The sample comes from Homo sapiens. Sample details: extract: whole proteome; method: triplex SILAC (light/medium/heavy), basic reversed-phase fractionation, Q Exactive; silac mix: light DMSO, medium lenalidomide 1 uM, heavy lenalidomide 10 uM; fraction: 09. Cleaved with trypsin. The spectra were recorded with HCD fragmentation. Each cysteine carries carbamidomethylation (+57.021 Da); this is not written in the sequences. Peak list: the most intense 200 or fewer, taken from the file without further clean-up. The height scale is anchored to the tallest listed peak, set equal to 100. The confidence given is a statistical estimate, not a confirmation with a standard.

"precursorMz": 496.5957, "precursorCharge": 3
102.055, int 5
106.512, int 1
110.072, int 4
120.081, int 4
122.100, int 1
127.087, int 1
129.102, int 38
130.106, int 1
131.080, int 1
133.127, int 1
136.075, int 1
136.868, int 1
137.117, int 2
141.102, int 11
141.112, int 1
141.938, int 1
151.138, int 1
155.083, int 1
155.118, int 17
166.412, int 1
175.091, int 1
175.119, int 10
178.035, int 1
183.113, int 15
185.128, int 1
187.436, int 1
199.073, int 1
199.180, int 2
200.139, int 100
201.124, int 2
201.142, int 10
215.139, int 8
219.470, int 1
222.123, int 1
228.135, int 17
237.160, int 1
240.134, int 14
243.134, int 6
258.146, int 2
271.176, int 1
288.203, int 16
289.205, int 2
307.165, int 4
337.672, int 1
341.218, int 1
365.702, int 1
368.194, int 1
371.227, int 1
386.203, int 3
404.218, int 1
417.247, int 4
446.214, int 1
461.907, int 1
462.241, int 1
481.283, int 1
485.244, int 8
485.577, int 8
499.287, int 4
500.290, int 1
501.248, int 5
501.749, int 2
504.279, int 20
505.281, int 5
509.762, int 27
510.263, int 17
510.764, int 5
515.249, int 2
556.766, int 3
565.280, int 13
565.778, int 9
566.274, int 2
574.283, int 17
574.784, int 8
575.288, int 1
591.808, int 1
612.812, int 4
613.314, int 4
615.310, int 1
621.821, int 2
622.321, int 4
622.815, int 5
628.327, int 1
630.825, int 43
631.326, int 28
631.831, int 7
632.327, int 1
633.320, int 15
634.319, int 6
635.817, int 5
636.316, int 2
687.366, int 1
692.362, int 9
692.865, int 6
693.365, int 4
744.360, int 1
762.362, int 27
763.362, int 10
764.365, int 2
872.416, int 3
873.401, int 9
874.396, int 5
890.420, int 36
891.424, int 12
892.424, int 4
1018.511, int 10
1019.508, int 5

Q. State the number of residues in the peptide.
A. Residues: 12.

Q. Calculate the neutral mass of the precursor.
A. 1486.765 Da, calculated as (m/z − 1.00728) × 3.

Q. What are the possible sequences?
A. NILEKQEESELR [99%]

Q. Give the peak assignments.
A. 102.055 is Imm-E, 175.119 is y1+, 200.139 is a2+, 201.142 is a2+ isotope, 215.139 is int. LE-CO, 228.135 is b2+, 240.134 is int. EK-H2O, 243.134 is int. LE, 258.146 is int. EK, 271.176 is y2-NH3+, 288.203 is y2+, 289.205 is y2+ isotope, 341.218 is b3+, 368.194 is int. EKQ-H2O, 371.227 is int. LEK, 386.203 is int. EKQ, 417.247 is y3+, 499.287 is int. LEKQ, 500.290 is int. LEKQ isotope, 501.248 is y8-NH3++, 501.749 is y8-NH3++ isotope, 504.279 is y4+, 505.281 is y4+ isotope, 509.762 is y8++, 510.263 is y8++ isotope, 510.764 is y8++ 2nd isotope, 515.249 is int. EKQE, 565.280 is y9-H2O++, 565.778 is y9-H2O++ isotope, 574.283 is y9++, 574.784 is y9++ isotope, 575.288 is y9++ 2nd isotope, 615.310 is y5-H2O+, 621.821 is y10-H2O++, 630.825 is y10++, 631.326 is y10++ isotope, 631.831 is y10++ 2nd isotope, 632.327 is y10++ 3rd isotope, 633.320 is y5+, 634.319 is y5+ isotope, 687.366 is y11++, 762.362 is y6+, 763.362 is y6+ isotope, 764.365 is y6+ 2nd isotope, 872.416 is y7-H2O+, 873.401 is y7-NH3+, 890.420 is y7+, 891.424 is y7+ isotope, 892.424 is y7+ 2nd isotope, 1018.511 is y8+, 1019.508 is y8+ isotope

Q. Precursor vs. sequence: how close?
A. That is an error of +1.7 ppm, since the calculated m/z is 496.5949.

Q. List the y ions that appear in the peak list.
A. y1, y2, y3, y4, y5, y6, y7, y8, y9, y10 and y11.

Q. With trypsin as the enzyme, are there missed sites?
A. 1 (after K5).

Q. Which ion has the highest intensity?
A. The ion at m/z 200.139 is a2+, corresponding to the first 2 residues (NI), charge 1+, minus CO.